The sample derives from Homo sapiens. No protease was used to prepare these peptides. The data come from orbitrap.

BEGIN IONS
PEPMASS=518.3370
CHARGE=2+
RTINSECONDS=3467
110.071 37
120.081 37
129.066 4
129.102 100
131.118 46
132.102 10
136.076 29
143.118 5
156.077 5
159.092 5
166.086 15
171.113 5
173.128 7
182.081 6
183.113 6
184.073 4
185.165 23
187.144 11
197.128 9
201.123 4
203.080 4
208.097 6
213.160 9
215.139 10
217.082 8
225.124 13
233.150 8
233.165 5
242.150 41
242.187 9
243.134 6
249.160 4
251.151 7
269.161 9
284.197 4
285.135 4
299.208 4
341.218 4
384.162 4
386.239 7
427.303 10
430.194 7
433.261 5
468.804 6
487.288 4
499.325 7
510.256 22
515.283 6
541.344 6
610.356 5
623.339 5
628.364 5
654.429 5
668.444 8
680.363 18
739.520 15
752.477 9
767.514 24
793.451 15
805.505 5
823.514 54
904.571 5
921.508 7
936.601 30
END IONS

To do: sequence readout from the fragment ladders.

The precursor appears at m/z 518.3370 with charge 2+; its neutral mass is 1034.659 Da.

The y ions, taken from the C-terminus, build up from water plus a proton (19.018):
y1 132.102: +113.084 = L/I
y2 269.161: +137.059 = H
y? 752.477: +483.316 = a gap of unknown composition
y? 823.514: +71.037 = A
y? 936.601: +113.087 = L/I
The whole peptide (MH+) lies 99.07 above the last y ion, matching V

Take a proton (1.007) as the start and read the b series from the N-terminus:
b2 213.160: +212.153 = a gap consistent with L/I + V
b3 284.197: +71.037 = A
b5 541.344: +257.147 = a gap consistent with E + K, or R + T
b6 654.429: +113.085 = L/I
b7 767.514: +113.085 = L/I
b8 904.571: +137.057 = H
How far from the last b ion to MH+ minus water? 113.09 = L/I

Putting the steps together: VLA[257.147]LLHL. This is not a full sequence. Leu and Ile weigh the same, so both are written L.

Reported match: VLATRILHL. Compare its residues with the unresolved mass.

257.147 Da is TR, whose residues add up to 257.149.
Whole peptide: calculated 1034.660 Da, measured 1034.659.

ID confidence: near certain, 99%
Annotation:
* 132.102 = y1
* 269.161 = y2
* 752.477 = y6
* 823.514 = y7
* 936.601 = y8
* 468.804 = y8^2
* 213.160 = b2
* 284.197 = b3
* 541.344 = b5
* 654.429 = b6
* 767.514 = b7
* 904.571 = b8
* 251.151 = y2-H2O
* 805.505 = y7-H2O
* 185.165 = a2
* 739.520 = a7
* 110.071 = imm H